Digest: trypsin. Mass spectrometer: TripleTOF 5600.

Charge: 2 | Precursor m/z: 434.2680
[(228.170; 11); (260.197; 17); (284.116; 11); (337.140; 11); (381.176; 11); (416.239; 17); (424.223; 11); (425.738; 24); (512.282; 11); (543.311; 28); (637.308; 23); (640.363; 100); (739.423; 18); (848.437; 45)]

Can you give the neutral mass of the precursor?
From (m/z − 1.00728) × 2 we get 866.521 Da.

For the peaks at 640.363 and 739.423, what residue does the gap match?
The gap equals 99.060 and corresponds to valine (V), which has a residue mass of 99.068.

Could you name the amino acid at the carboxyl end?
Lysine, i.e. K.

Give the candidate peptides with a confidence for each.
KVPPADLK 0.99

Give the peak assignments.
{"640.363": "y6", "543.311": "y5", "739.423": "y7", "260.197": "y2", "228.170": "b2", "381.176": "int. PPAD"}